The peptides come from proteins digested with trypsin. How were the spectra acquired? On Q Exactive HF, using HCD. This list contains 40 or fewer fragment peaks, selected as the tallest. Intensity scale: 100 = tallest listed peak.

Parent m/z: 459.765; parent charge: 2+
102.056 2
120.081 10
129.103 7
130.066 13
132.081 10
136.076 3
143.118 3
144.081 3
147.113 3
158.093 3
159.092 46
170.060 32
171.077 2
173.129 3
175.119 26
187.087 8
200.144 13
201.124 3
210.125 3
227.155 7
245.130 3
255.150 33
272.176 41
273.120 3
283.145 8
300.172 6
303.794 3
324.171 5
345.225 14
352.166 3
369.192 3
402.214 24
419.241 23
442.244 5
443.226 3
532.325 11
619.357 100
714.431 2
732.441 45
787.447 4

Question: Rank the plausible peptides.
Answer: WLSLPFR (prob. 0.99)

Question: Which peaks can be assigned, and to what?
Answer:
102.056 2 unassigned
120.081 10 immonium F
129.103 7 unassigned
130.066 13 unassigned
132.081 10 unassigned
136.076 3 unassigned
143.118 3 unassigned
144.081 3 unassigned
147.113 3 unassigned
158.093 3 y1-17
159.092 46 immonium W
170.060 32 unassigned
171.077 2 unassigned
173.129 3 int LS-28
175.119 26 y1
187.087 8 unassigned
200.144 13 unassigned
201.124 3 int LS
210.125 3 unassigned
227.155 7 unassigned
245.130 3 int PF
255.150 33 unassigned
272.176 41 a2
273.120 3 unassigned
283.145 8 unassigned
300.172 6 b2
303.794 3 unassigned
324.171 5 unassigned
345.225 14 unassigned
352.166 3 unassigned
369.192 3 b3-18
402.214 24 y3-17
419.241 23 y3
442.244 5 unassigned
443.226 3 unassigned
532.325 11 y4
619.357 100 y5
714.431 2 y6-18
732.441 45 y6
787.447 4 unassigned

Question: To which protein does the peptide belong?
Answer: Endothelin-converting enzyme 1-like (LOC116308221, A0A6P8J499, Actinia tenebrosa), residues 27 to 33.

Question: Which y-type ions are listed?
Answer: y1, y3, y4, y5 and y6.

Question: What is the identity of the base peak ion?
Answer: m/z 619.357 is assigned as y5, that is, the last 5 residues (SLPFR), charge 1+.

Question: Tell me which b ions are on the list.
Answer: b2.